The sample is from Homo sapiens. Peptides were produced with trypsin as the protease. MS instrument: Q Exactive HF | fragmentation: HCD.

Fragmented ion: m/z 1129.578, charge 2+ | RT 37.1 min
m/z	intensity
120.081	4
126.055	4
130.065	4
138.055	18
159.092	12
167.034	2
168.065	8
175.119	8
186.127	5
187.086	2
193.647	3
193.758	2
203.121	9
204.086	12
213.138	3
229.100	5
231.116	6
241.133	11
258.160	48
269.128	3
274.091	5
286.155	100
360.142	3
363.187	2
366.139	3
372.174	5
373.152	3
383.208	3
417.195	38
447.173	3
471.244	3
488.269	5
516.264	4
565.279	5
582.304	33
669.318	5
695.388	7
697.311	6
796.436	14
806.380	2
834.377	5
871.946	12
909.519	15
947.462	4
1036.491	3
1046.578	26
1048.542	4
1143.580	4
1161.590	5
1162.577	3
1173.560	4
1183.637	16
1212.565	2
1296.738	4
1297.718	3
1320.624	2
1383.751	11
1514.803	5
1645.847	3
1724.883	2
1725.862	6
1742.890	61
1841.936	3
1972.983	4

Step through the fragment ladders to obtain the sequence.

The neutral mass calculated from the precursor m/z 1129.578 and charge 2+ is 2257.141 Da.

y series from the C-terminal end, starting value H2O + H+ (19.018):
y1 175.119: +156.101 = R
y? 582.304: +407.185 = an unassigned stretch
y? 695.388: +113.084 = L/I
y? 796.436: +101.048 = T
y? 909.519: +113.083 = L/I
y? 1046.578: +137.059 = H
y? 1183.637: +137.059 = H
y? 1383.751: +200.114 = a gap that may be L/I + S, or T + V (this step gives no order)
y? 1514.803: +131.052 = M
y? 1645.847: +131.044 = M
y? 1742.890: +97.043 = P
y? 1972.983: +230.093 = a gap that may be E + T, or M + V (this step gives no order)
MH+ - last y ion: 285.17 = a gap that may be V + W (this step gives no order)

b ions: N-terminus first, starting mass one proton (1.007):
b2 286.155: +285.148 = a gap that may be E + R, or V + W (this step gives no order)
b3 417.195: +131.040 = M
b4 516.264: +99.069 = V
b? 1212.565: +696.301 = an unassigned stretch

Sequence with mass gaps: [gap 285.148]MVPMM[gap 200.114]HHLTL[gap 407.185]R. L stands for leucine or isoleucine, which have the same mass.

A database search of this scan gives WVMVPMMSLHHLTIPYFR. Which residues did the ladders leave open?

285.148 Da is WV, whose residues add up to 285.148.
200.114 Da is SL, whose residues add up to 200.116.
407.185 Da is PYF, whose residues add up to 407.185.
Total: 2257.136 Da calculated, 2257.141 Da from the precursor.

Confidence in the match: 99%
Marked peaks: 120.081 is imm(F) | 159.092 is imm(W) | 175.119 is y1 | 203.121 is int(VM-CO) | 229.100 is int(PM) | 231.116 is int(VM) | 258.160 is a2 | 286.155 is b2 | 360.142 is int(PMM) | 417.195 is b3 | 447.173 is int(PMMS) | 488.269 is a4 | 516.264 is b4 | 565.279 is y4-NH3 | 582.304 is y4 | 695.388 is y5 | 697.311 is int(PMMSLH) | 796.436 is y6 | 871.946 is y14++ | 909.519 is y7 | 1046.578 is y8 | 1183.637 is y9 | 1212.565 is b10 | 1383.751 is y11 | 1514.803 is y12 | 1645.847 is y13 | 1724.883 is y14-H2O | 1725.862 is y14-NH3 | 1742.890 is y14 | 1972.983 is y16